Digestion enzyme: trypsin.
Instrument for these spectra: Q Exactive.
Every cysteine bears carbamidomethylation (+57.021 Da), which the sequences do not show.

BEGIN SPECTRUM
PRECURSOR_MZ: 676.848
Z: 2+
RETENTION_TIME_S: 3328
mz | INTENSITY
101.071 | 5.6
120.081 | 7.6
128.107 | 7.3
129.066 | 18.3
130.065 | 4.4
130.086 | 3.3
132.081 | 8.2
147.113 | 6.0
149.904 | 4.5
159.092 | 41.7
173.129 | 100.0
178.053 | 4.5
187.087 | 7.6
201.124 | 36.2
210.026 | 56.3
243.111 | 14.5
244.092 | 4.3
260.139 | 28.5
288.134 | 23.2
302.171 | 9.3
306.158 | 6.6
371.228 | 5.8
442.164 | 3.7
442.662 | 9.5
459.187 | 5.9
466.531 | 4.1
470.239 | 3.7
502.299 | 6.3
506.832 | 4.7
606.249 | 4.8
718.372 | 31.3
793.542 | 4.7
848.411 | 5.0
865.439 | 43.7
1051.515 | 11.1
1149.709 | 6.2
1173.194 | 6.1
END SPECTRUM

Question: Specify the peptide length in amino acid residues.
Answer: 11 residues.

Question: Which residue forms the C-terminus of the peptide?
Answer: Lysine, written K.

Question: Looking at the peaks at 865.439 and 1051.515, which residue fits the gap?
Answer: The residue matching the gap of 186.076 is tryptophan (W), residue mass 186.079.

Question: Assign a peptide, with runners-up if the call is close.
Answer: SITWFSENQIK
Confidence: 99%

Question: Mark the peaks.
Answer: 147.113 is y1, 502.299 is y4, 718.372 is y6, 865.439 is y7, 1051.515 is y8, 201.124 is b2, 302.171 is b3, 130.086 is y1-NH3, 371.228 is y3-NH3, 848.411 is y7-NH3, 470.239 is b4-H2O, 173.129 is a2, 243.111 is internal-NQ, 244.092 is internal-EN, 260.139 is internal-TW-CO, 288.134 is internal-TW, 459.187 is internal-SENQ, 101.071 is immonium Q, 120.081 is immonium F, 159.092 is immonium W

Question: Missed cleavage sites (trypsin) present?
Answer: None were missed.

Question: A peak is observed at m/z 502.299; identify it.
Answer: The m/z 502.299 peak is y4, meaning the last 4 residues (NQIK), charge 1+.

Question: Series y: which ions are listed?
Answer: y1, y4, y6, y7 and y8.